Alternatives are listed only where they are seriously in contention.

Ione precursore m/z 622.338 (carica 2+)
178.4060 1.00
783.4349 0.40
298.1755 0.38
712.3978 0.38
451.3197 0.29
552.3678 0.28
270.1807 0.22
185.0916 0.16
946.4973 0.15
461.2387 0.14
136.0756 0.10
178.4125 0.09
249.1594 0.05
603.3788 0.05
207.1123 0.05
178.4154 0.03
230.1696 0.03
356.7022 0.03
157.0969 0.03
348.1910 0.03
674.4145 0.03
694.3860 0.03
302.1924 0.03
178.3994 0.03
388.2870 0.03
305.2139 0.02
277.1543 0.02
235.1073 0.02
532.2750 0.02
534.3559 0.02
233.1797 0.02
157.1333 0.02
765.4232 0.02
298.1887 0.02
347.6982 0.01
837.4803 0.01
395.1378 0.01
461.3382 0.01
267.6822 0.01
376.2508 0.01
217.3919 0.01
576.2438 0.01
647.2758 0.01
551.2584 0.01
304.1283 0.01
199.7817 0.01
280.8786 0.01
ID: [Acetyl]-AALYAC[Carbamidomethyl]TK[TMTpro], probability 99%
PTMs: acetylation on the N-terminus, carbamidomethylation on C6 and a TMTpro tag on K8
Elemental formula: C49[13C]7H91N11[15N]2O16S
Matched intensity: 65%
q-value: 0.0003
From protein: Protein FAM76A (FAM76A, Q8TAV0)
Protein's organism: Homo sapiens
Precursor neutral mass: 1242.661 Da
Assigned peaks: 136.0756 is Imm-Y, 157.0969 is a2+, 185.0916 is b2+, 207.1123 is internal YA-CO, 235.1073 is internal YA, 249.1594 is internal LY-CO, 270.1807 is a3+, 277.1543 is internal LY, 298.1755 is b3+, 305.2139 is tag ion, 348.1910 is internal ALY, 395.1378 is internal YAC[Carbamidomethyl], 451.3197 is y1+, 461.2387 is b4+, 532.2750 is b5+, 534.3559 is y2-H2O+, 552.3678 is y2+, 694.3860 is y3-H2O+, 712.3978 is y3+, 765.4232 is y4-H2O+, 783.4349 is y4+, 946.4973 is y5+

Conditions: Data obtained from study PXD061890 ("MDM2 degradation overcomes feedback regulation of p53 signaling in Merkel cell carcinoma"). Species: Homo sapiens. Proteins were subjected to digestion with trypsin. For these measurements the instrument was Orbitrap Fusion Lumos and fragmentation was done by HCD.